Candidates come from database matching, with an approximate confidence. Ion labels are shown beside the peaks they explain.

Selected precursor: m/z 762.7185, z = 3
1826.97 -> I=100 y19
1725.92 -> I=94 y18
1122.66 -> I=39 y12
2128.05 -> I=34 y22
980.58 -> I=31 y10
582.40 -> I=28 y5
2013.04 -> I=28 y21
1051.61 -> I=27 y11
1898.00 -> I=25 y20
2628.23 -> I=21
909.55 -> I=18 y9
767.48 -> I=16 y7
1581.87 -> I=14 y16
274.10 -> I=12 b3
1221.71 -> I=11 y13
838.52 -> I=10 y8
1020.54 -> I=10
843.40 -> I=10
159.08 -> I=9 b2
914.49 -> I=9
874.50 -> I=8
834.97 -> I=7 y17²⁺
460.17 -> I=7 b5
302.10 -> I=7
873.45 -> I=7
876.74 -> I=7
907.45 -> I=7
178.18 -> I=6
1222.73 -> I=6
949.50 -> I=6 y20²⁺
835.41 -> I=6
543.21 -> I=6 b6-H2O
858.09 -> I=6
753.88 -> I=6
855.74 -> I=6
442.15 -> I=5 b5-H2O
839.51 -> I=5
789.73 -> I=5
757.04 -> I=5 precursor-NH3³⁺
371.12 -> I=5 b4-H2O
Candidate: SADDATGSSC[Carbamidomethyl]LVAAAAAGQPPIKK
Assignment confidence: firm, 99%
Competing matches: -
Formula: C95H160N28O35S
Calculated monoisotopic mass: 2285.1322 Da
Error: +0.7 ppm
Share of listed intensity explained: 80%
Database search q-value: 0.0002
Source protein: E3 ubiquitin-protein ligase Bre1 (Bre1, Q9VRP9)
Location: 5-28
Taxon: Drosophila melanogaster
Measured neutral mass: 2285.134 Da
Residues the ladder does not order: S1-A2, S9-L11, G18-Q19, P20-K24

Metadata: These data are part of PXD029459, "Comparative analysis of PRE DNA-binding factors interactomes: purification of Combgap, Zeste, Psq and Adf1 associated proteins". This one is from Drosophila melanogaster. Recorded for this sample: strain: S2 cells; material: nuclear extract; extract: immunoprecipitation eluate. Peptides were generated by digestion with trypsin. Recorded on Orbitrap Fusion Lumos.